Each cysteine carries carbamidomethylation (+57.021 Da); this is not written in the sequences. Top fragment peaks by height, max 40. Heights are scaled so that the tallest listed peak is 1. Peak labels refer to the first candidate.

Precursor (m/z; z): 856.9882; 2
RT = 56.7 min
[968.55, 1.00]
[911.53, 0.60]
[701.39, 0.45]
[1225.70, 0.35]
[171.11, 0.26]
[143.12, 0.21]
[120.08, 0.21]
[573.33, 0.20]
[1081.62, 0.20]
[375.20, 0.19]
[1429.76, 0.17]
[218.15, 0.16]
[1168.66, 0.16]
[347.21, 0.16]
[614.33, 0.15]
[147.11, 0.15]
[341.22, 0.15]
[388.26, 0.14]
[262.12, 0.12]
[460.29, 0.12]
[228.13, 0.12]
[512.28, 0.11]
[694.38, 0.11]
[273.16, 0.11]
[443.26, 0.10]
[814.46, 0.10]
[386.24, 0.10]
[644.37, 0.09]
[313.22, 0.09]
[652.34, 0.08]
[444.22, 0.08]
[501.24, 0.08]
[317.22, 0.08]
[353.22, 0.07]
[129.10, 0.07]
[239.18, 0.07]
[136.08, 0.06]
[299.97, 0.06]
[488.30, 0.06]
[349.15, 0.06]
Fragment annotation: 147.11 y1 +K; 218.15 y2 +A; 317.22 y3 +V; 388.26 y4 +A; 573.33 y6 +GQ; 644.37 y7 +A; 701.39 y8 +G; 911.53 y10 +PI; 968.55 y11 +G; 1081.62 y12 +L; 1168.66 y13 +S; 1225.70 y14 +G; 1429.76 y16 +GF; 171.11 b2 +GI; 341.22 b4 +IG; 129.10 y1-H2O; 614.33 b7-H2O; 143.12 a2; 313.22 a4; 262.12 int GFG; 349.15 int GFGS; 375.20 int IGFG; 120.08 F immonium
Best hit: GIIGFGSLGPIGAGQAVAK
Reliability: 99%
Mods: none
Elemental formula: C78H129N21O22
Theoretical neutral mass: 1711.9621 Da
Mass error: -0.2 ppm
Explained intensity: 77%
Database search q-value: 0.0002
Precursor neutral mass: 1711.962 Da

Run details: Protease: trypsin. Spectra were acquired by HCD fragmentation; the instrument was Q Exactive.